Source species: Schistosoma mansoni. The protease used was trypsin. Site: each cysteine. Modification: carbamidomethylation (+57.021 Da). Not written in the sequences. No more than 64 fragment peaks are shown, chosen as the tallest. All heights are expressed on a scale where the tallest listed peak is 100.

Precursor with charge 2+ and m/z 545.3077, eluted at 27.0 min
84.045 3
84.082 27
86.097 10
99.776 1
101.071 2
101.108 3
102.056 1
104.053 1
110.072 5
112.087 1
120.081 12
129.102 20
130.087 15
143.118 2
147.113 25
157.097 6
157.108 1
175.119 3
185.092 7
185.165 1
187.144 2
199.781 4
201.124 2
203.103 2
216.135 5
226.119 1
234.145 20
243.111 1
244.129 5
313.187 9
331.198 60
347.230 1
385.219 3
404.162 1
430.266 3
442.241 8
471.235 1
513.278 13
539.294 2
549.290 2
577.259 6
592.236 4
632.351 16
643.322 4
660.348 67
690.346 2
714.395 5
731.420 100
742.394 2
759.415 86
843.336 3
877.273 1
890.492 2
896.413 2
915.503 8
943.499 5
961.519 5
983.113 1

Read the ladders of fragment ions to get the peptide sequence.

The neutral mass calculated from the precursor m/z 545.3077 and charge 2+ is 1088.601 Da.

The y series goes from the C-terminus, and its starting value is water plus a proton (19.018):
y1 147.113: +128.095 = K
y2 234.145: +87.032 = S
y3 331.198: +97.053 = P
y4 430.266: +99.068 = V
MH+ exceeds the last y ion by 659.34, corresponding to a gap, not read here

b ladder, starting at 1.007 for a proton, read from the N-terminus:
b ion 385.219: +384.212 = a gap, not read here
b ion 442.241: +57.022 = G
b ion 513.278: +71.037 = A
b ion 660.348: +147.070 = F
b ion 759.415: +99.067 = V
b ion 943.499: +184.084 = a gap consistent with P + S
Difference between MH+ less water and the last b ion: 128.10 = K

Reading, N- to C-terminus: <gap 384.212>GAFVPSK (unresolved stretches are given as masses).

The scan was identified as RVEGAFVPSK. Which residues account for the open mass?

RVE accounts for the 384.212 gap (calc. 384.212).
The peptide's calculated mass is 1088.598 Da.

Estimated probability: 99%
Assignments:
147.11	y1 +K
234.15	y2 +S
331.20	y3 +P
430.27	y4 +V
385.22	b3 +RVE
442.24	b4 +G
513.28	b5 +A
660.35	b6 +F
759.42	b7 +V
943.50	b9 +PS
129.10	y1-H2O
130.09	y1-NH3
216.14	y2-H2O
313.19	y3-H2O
643.32	b6-NH3
742.39	b7-NH3
632.35	a6
731.42	a7
915.50	a9
157.10	internal PS-CO
185.09	internal PS
84.05	E-H2O immonium
84.08	K-NH3 immonium
101.11	K immonium
102.06	E immonium
112.09	R-NH3 immonium
120.08	F immonium